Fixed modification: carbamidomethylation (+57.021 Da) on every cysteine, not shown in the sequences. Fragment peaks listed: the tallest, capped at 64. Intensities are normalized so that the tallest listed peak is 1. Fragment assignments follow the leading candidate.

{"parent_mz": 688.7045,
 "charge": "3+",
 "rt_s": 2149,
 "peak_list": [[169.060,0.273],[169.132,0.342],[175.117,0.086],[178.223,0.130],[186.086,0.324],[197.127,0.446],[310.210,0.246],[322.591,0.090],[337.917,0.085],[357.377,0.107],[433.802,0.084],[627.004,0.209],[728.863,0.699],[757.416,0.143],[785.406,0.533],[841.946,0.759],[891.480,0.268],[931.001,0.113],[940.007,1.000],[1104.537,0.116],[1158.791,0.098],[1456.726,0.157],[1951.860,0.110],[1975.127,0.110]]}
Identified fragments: 1456.73 (y13) | 728.86 (y13++) | 785.41 (y14++ +I) | 841.95 (y15++ +L) | 891.48 (y16++ +V) | 940.01 (y17++ +P) | 627.00 (y17+++) | 186.09 (b2 +GQ) | 931.00 (y17-H2O++) | 169.06 (b2-NH3) | 169.13 (int PV-CO) | 197.13 (int PV) | 310.21 (int PVL)
Peptide: GQPVLIGTTSVERSEYLSK (0.90)
Elemental formula: C90H150N24O31 | Calculated mass: 2063.0899 Da | Error: +0.9 ppm | Intensity explained: 82% | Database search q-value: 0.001 | Protein: Protein translocase subunit SecA 1 (secA1, P71533) | Taxon: Mycolicibacterium smegmatis | Neutral mass: 2063.092 Da

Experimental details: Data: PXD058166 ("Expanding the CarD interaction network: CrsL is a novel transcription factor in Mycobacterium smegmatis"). Organism of origin: Mycolicibacterium smegmatis. Sample conditions: material: cells; genotype: ApeB-FLAG; treatment: anhydrotetracycline induction; dose: 10 ng/mL anhydrotetracycline; time: stationary phase (24 h); medium: Middlebrook 7H9 with 0.2% glycerol and 0.05% Tween 80; extract: anti-FLAG immunoprecipitation eluate. Digestion was done with trypsin. Fragmentation was carried out by HCD, with Orbitrap Fusion Lumos as the instrument.